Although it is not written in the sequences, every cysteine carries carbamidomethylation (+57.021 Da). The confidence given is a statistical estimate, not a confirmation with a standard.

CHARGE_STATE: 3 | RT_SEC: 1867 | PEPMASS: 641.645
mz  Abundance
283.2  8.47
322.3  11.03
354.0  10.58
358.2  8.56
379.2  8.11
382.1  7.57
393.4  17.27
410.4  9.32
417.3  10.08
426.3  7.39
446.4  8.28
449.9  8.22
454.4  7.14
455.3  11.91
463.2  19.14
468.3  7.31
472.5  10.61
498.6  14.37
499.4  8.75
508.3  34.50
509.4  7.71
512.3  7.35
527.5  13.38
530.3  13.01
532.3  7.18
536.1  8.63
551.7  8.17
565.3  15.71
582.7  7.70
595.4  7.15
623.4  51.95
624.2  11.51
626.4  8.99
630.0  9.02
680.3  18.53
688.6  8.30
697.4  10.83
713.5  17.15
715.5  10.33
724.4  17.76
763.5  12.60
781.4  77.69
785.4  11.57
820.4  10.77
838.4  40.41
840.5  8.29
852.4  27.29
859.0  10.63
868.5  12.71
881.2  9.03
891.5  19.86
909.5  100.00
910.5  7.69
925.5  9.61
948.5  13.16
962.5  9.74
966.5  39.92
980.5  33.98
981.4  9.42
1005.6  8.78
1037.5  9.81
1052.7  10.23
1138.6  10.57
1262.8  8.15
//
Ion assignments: none
Leading candidate: not identified

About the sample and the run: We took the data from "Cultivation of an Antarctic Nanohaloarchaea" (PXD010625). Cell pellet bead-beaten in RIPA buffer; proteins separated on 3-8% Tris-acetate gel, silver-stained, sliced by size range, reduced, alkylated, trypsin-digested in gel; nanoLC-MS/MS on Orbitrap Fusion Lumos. Sample details: run type: fraction series; organism: Candidatus Nanohaloarchaeum antarcticus with Halorubrum lacusprofundi (enrichment co-culture); material: cells (whole cell protein extract); extract: SDS-PAGE gel slice, in-gel trypsin digest; fraction: gel slice 175-315 kDa. Proteins were proteolysed with trypsin. The data come from Orbitrap Fusion Lumos. Fragment masses are of low resolution, good to about 0.5 m/z.